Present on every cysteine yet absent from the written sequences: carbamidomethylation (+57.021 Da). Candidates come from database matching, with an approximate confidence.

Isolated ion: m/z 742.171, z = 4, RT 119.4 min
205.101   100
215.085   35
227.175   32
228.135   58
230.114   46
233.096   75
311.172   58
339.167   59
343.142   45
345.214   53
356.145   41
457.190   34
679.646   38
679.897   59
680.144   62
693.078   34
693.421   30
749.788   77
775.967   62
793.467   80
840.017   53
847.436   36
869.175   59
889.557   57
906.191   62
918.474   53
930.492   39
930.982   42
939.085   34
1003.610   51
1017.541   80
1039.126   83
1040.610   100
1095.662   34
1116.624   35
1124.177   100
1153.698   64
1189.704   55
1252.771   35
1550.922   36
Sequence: MTQGGIMGLAEVVKGLQVLSELRPLPTK
Confidence: 99%
Lower-ranked matches: none
Formula: C131H229N35O38S2
Intensity explained: 67%
Bonds covered: 15 of 27
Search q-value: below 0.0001
Protein match: Transcriptional regulator CarD (carD, Q1D0R2)
Residues: 103-130
Protein's organism: Myxococcus xanthus
Neutral mass: 2964.655 Da
Order not shown by the fragments: M1-T2, G4-I6, G15-Q17, S20-L25, P26-K28
Identified fragments:
205.101   100 <a2>
215.085   35 <b2-H2O>
227.175   32 <n/a>
228.135   58 <int. QV>
230.114   46 <int. TQ>
233.096   75 <b2>
311.172   58 <n/a>
339.167   59 <n/a>
343.142   45 <b3-H2O>
345.214   53 <y3>
356.145   41 <n/a>
457.190   34 <b5-H2O>
679.646   38 <n/a>
679.897   59 <n/a>
680.144   62 <n/a>
693.078   34 <y19 3+>
693.421   30 <n/a>
749.788   77 <y21 3+>
775.967   62 <y14 2+>
793.467   80 <y22 3+>
840.017   53 <y15 2+>
847.436   36 <n/a>
869.175   59 <y25 3+>
889.557   57 <y16 2+>
906.191   62 <n/a>
918.474   53 <n/a>
930.492   39 <n/a>
930.982   42 <n/a>
939.085   34 <y17 2+>
1003.610   51 <y18 2+>
1017.541   80 <n/a>
1039.126   83 <y19 2+>
1040.610   100 <y9>
1095.662   34 <y20 2+>
1116.624   35 <n/a>
1124.177   100 <y21 2+>
1153.698   64 <y10>
1189.704   55 <y22 2+>
1252.771   35 <y11>
1550.922   36 <y14>

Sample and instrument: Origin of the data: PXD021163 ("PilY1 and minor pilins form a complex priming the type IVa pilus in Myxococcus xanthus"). organism=Myxococcus xanthus DK 1622. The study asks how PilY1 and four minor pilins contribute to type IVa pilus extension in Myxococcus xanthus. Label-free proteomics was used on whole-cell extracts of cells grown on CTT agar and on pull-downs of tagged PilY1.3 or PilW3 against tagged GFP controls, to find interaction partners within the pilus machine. Recorded for this sample: strain: DK1622 derivative. Protease for the digest: trypsin. These spectra were measured on Q Exactive.